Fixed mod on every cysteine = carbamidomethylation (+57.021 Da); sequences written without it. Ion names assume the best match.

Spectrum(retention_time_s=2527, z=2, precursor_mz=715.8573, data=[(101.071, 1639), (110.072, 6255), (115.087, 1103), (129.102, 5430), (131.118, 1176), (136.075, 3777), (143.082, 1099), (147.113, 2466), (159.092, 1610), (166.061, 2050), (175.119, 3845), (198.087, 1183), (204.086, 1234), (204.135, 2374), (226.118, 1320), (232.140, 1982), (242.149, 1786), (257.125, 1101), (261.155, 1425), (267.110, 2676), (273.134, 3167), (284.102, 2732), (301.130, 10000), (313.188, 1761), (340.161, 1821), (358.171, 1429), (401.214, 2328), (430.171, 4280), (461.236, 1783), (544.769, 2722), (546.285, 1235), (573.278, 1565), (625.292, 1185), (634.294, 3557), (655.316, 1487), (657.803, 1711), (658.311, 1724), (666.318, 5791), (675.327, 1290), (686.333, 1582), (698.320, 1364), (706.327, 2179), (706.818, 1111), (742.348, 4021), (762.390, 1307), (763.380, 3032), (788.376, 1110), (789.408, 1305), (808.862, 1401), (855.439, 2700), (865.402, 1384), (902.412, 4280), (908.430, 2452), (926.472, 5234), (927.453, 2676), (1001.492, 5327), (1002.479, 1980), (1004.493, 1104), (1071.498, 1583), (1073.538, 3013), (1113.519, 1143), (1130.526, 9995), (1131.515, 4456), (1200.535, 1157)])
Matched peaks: 147.113 = y1, 261.155 = y2, 461.236 = y4, 655.316 = y6, 742.348 = y7, 855.439 = y8, 926.472 = y9, 1073.538 = y10, 143.082 = b2, 257.125 = b3, 358.171 = b4, 129.102 = y1-H2O, 340.161 = b4-H2O, 634.294 = b13-NH3++, 115.087 = a2, 110.072 = imm(H)
Best hit: AANTFAISGHAENK, probability 0.99
Mods: none; Calculated monoisotopic mass: 1429.6950 Da; Mass error: +3.5 ppm; Explained intensity: 27%; Bonds covered: 10 of 13; From protein: Transcription factor BTF3 (DPMN_192604, A0A9D3Y508); Position in protein: 81-94; Precursor neutral mass: 1429.700 Da; Stretches of unproven order: G9-H10, A11-E12

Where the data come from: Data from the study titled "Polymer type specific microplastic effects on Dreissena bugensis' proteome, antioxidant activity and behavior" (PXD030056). The specimen is from Dreissena rostriformis bugensis. Experimental condition: material: digestive gland. Enzymatic digestion was performed using trypsin. MS used: Q Exactive HF-X.